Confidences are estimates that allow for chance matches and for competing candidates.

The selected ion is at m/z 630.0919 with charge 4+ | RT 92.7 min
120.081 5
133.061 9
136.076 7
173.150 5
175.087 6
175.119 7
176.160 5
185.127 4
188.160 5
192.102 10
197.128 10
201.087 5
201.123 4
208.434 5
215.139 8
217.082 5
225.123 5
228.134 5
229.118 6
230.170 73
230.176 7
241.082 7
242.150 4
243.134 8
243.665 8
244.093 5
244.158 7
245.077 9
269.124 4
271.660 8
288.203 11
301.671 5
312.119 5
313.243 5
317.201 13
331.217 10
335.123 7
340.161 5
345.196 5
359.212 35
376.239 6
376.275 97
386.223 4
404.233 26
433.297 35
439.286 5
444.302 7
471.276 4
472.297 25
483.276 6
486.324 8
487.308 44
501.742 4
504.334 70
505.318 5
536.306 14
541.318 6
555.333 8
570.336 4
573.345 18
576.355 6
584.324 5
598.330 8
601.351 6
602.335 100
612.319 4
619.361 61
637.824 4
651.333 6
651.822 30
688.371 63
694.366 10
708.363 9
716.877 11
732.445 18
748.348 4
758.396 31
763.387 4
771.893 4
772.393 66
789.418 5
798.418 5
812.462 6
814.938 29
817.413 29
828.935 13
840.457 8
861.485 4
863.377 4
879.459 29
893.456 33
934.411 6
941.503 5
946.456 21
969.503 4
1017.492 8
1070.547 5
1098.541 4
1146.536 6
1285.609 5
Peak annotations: 197.13 (internal LT-H2O), 201.09 (internal EA), 201.12 (internal ID-CO), 215.14 (internal LT), 217.08 (internal TD), 225.12 (internal LE-H2O), 229.12 (internal ID), 230.17 (tag ion), 242.15 (internal LQ), 243.13 (internal LE), 244.09 (internal DQ), 244.16 (y2-NH3^2), 245.08 (internal DE), 301.67 (y3-NH3^2), 331.22 (a1), 359.21 (b1), 376.28 (y1), 444.30 (a2), 472.30 (b2), 486.32 (y2-H2O), 487.31 (y2-NH3), 504.33 (y2), 555.33 (b3-H2O), 573.35 (b3), 601.35 (y3-H2O), 602.34 (y3-NH3), 619.36 (y3), 651.82 (b9^2), 688.37 (b4), 708.36 (b10^2), 732.45 (y4), 763.39 (b11-H2O^2), 772.39 (b11^2), 789.42 (a5), 817.41 (b5), 828.94 (b12^2), 861.49 (y5), 893.46 (b13^2), 946.46 (b6), 1017.49 (b7), 1146.54 (b8), 1285.61 (b9-NH3)
Candidate: [TMT6plex]-ELTDEEAERLQLEIDQK[TMT6plex]
Confidence: very strong
Theoretical neutral mass: 2516.3376 Da; Precursor mass error: +0.4 ppm; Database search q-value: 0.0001; Protein match: Nuclear migration protein nudC (NUDC, Q9Y266); Residues: 106-122; Species: Homo sapiens; Residues whose order the peaks leave open: none

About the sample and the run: The origin of the sample is Homo sapiens. The sample: run type: fraction series; material: cells; fraction: 1. The sample was digested using trypsin. MS2 spectra: HCD, acquired on Q Exactive HF.